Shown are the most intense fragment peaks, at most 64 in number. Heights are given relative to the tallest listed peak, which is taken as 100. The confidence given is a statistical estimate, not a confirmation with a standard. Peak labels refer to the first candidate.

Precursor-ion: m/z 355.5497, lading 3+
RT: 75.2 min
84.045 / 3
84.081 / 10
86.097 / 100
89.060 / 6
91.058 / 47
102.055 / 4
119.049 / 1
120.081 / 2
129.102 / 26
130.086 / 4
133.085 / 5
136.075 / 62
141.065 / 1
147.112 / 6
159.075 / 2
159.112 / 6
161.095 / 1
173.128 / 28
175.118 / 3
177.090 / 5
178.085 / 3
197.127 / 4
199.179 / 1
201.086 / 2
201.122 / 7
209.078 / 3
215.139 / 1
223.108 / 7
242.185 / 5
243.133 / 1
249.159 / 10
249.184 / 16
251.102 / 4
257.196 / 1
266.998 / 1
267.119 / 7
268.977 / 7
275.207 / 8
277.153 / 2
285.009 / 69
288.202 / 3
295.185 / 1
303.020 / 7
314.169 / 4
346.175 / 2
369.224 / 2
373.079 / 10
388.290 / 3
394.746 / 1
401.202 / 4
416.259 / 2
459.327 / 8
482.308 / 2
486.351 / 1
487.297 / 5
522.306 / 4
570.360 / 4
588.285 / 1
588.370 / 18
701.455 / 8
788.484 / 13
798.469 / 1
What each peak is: y1 147.112; y2 275.207; y3 388.290; y4 459.327; y5 588.370; y6 701.455; y7 788.484; y7²⁺ 394.746; b2 277.153; y1-H2O 129.102; y1-NH3 130.086; y2-H2O 257.196; y5-H2O 570.360; b3-H2O 346.175; a2 249.159; int(SI-CO) 173.128; int(EA) 201.086; int(SI) 201.122; int(IE-CO) 215.139; int(YS-CO) 223.108; int(LK) 242.185; int(IE) 243.133; int(YS) 251.102; int(IEA) 314.169; int(SIEA) 401.202; imm. E-H2O 84.045; imm. K-NH3 84.081; imm. L/I 86.097; imm. E 102.055; imm. Y 136.075
Top candidate: IYSIEALKK, very high
Modifications: none; Chemical formula: C50H85N11O14; Theoretical neutral mass: 1063.6277 Da; Share of listed intensity explained: 61%; Cleavages seen: 7 of 8; Species: Saccharomyces cerevisiae; Neutral mass: 1063.627 Da

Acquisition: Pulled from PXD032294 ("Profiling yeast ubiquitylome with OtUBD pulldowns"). Source organism: Saccharomyces cerevisiae. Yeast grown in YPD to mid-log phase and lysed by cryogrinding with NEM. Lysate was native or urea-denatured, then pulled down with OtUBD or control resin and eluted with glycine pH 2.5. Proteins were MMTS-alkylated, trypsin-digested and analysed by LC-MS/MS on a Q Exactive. The sample: material: whole cell lysate, affinity pulldown eluate; medium: YPD; time: mid-exponential phase. The proteins underwent trypsin digestion. Acquisition was done on Q Exactive.